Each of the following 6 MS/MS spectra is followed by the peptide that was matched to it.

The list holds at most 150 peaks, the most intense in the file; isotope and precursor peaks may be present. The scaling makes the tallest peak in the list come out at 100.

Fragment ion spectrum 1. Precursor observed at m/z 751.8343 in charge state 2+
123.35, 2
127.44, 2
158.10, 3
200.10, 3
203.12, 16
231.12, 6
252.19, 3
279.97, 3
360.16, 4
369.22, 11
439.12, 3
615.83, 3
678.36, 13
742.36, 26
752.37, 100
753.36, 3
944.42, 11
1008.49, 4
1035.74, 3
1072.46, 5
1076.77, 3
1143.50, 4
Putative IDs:
* MVEAQSDPM[Oxidation]EPPR, probability 99%
Molecular formula: C61H99N17O23S2 | Error: -0.0 ppm | Matched intensity: 43% | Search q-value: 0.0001 | Residues whose order the peaks leave open: M1-V2, S6-D7, P8-E10, P11-R13
What each peak is: y6 742.36, a2 203.12, y6-CH4SO 678.36, y3 369.22, y8 944.42, b2 231.12, y9 1072.46, b3 360.16, y10 1143.50, int(AQ) 200.10

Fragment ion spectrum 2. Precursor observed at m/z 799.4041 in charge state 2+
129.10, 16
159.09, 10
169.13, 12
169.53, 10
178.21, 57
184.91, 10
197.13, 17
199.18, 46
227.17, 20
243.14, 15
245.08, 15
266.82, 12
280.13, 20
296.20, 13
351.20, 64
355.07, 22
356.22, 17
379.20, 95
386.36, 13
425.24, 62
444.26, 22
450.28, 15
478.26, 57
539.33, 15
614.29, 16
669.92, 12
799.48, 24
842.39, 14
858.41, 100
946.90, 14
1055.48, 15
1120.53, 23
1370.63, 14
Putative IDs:
* [Gln->pyro-Glu]-QAPVVYVPFHGQTTA, probability 90%
Molecular formula: C75H108N18O21 | Error: +0.0 ppm | Matched intensity: 44% | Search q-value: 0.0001 | Residues whose order the peaks leave open: Q1-P3, Y6-V7, P8-F9, H10-A15
What each peak is: y8 858.41, b4 379.20, a4 351.20, b5 478.26, y10 1120.53, b3 280.13, y6 614.29, int(PVV) 296.20

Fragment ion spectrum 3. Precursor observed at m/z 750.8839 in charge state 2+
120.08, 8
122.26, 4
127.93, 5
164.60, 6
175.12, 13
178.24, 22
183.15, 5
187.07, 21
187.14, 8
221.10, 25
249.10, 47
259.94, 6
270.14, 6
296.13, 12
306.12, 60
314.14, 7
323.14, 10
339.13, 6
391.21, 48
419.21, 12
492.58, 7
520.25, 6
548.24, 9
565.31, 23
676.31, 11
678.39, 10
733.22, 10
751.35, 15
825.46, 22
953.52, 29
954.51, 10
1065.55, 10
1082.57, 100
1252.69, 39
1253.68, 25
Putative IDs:
* [Gln->pyro-Glu]-QHGIEQFINLYR, probability 99%
Molecular formula: C69H101N19O19 | Error: +0.8 ppm | Matched intensity: 71% | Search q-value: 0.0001 | Residues whose order the peaks leave open: Q1-H2, N9-Y11
What each peak is: y8 1082.57, b3 306.12, a4 391.21, b2 249.10, y10 1252.69, y7 953.52, a2 221.10, y4 565.31, y6 825.46, y1 175.12, b4 419.21, b6 676.31, y5 678.39, y8-NH3 1065.55, b5 548.24, imm F 120.08

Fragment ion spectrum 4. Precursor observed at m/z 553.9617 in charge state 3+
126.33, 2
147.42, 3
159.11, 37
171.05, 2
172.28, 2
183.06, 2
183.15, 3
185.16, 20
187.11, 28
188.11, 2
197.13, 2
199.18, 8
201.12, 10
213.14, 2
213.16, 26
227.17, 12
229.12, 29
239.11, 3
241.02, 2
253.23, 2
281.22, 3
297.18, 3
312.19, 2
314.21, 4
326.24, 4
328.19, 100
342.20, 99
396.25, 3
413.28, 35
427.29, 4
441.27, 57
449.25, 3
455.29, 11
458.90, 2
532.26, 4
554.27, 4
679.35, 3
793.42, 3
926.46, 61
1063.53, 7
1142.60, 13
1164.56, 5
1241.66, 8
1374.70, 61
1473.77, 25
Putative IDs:
* SVVPLTHPVRPEDVD, probability 90%
Molecular formula: C73H118N20O24 | Error: +0.3 ppm | Matched intensity: 32% | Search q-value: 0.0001 | Residues whose order the peaks leave open: S1-V2, P4-L5, P8-D15
What each peak is: y8 926.46, y12 1374.70, a2 159.11, b2 187.11, y13 1473.77, y10 1164.56, y9++ 532.26, int(PLTH) 449.25, int(PLT) 312.19, b2 13C 188.11

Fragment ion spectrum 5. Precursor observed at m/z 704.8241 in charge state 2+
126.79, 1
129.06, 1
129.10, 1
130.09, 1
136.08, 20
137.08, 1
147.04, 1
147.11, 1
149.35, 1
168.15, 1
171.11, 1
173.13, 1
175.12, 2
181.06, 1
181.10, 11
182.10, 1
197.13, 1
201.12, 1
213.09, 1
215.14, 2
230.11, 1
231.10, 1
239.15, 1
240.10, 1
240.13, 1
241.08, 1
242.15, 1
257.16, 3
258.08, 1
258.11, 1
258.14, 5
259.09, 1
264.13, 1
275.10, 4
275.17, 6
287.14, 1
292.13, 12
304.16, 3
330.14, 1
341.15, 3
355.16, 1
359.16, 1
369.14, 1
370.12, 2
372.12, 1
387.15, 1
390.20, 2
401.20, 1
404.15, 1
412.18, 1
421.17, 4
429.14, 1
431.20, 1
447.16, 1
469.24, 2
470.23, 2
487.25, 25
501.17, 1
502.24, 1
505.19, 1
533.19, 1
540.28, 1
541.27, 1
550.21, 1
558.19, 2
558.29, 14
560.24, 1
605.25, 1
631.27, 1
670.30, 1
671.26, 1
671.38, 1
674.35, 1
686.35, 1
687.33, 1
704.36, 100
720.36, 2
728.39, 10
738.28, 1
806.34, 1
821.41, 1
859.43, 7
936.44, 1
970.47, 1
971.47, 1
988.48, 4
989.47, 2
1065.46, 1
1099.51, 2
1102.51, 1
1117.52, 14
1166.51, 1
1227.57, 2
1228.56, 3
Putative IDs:
* YQEEMGIAPDQK, probability 99%
Molecular formula: C60H93N15O22S | Error: -0.3 ppm | Matched intensity: 54% | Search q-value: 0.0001 | Residues whose order the peaks leave open: Y1-Q2
What each peak is: y4 487.25, imm Y 136.08, y5 558.29, y10 1117.52, b2 292.13, y7 728.39, y8 859.43, y2 275.17, y2-NH3 258.14, b2-NH3 275.10, b3 421.17, y9 988.48, int(PDQ) 341.15, y11-NH3 1228.56, y2-H2O 257.16, y10-H2O 1099.51, y4-NH3 470.23, y3 390.20, y11-H2O 1227.57, y4-H2O 469.24, int(QE) 258.11, y5-H2O 540.28, int(PD) 213.09, y6 671.38, b4 550.21, int(APDQ) 412.18, imm Y 13C 137.08, int(QEE) 387.15, int(EE) 259.09, y5-NH3 541.27, a2 264.13, int(QE-CO) 230.11, int(EE-H2O) 241.08, y1 147.11, y1-H2O 129.10, b3-NH3 404.15, b4-NH3 533.19, int(QEE-H2O) 369.14, int(EEMG) 447.16, int(EE-CO) 231.10, int(EMGI) 431.20, y9-H2O 13C 971.47, int(QE-H2O) 240.10, y9-H2O 970.47, b6 738.28, int(GI) 171.11, y1-NH3 130.09, int(GIA) 242.15

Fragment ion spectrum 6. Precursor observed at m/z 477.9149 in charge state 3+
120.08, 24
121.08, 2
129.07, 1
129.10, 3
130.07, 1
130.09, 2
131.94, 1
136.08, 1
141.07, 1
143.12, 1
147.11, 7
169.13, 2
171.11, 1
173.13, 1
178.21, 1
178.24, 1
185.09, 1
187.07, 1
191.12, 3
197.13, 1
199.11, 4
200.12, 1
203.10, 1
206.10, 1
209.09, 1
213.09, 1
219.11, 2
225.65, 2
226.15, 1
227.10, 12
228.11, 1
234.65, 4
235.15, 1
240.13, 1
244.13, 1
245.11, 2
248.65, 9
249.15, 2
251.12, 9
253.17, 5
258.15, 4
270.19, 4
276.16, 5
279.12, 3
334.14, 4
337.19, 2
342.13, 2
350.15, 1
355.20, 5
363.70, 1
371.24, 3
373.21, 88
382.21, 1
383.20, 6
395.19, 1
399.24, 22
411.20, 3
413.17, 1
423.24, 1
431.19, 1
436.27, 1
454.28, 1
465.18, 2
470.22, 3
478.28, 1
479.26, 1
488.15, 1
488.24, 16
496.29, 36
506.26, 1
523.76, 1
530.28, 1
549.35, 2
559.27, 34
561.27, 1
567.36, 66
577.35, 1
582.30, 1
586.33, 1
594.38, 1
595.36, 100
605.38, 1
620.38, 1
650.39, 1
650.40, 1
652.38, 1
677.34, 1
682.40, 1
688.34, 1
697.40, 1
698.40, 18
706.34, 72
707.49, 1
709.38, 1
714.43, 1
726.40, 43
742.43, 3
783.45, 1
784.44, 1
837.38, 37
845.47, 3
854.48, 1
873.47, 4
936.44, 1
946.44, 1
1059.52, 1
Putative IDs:
* LREPVMFADPEK, probability 99%
Molecular formula: C64H102N16O19S | Error: +0.1 ppm | Matched intensity: 94% | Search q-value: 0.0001 | Residues whose order the peaks leave open: L1-R2
What each peak is: b5 595.36, y3 373.21, y6 706.34, a5 567.36, b6 726.40, y7 837.38, b4 496.29, y5 559.27, imm F 120.08, b3 399.24, a6 698.40, y4 488.24, int(EP) 227.10, b4++ 248.65, int(MF-CO) 251.12, y1 147.11, int(REP) 383.20, b2-NH3 253.17, y2 276.16, y3-H2O 355.20, b2 270.19, b7 873.47, int(EP-CO) 199.11, y2-H2O 258.15, int(FAD) 334.14, y4-H2O 470.22, b3-H2O++ 191.12, a7 845.47, a3 371.24, int(MF) 279.12, y1-H2O 129.10, int(DPE) 342.13, b4++ 13C 249.15, int(PV-CO) 169.13, int(MFAD) 465.18, y1-NH3 130.09, int(FA) 219.11, imm F 13C 121.08, int(ADPE) 413.17, int(DP) 213.09, int(EP) 13C 228.11, b6++ 363.70, b3-NH3 382.21, b4-NH3++ 240.13, int(FADP) 431.19, b3++ 200.12, int(MFA) 350.15, y6-H2O 688.34, int(EP-H2O) 209.09, int(AD) 187.07, int(DP-CO) 185.09, b5-H2O 577.35, b9 1059.52, int(PV) 197.13

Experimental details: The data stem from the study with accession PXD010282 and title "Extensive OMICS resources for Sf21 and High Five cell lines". The study covers Spodoptera frugiperda and Trichoplusia ni. Digest: trypsin. Multiply charged fragments may be listed at their singly charged m/z, since the data were charge-deconvoluted.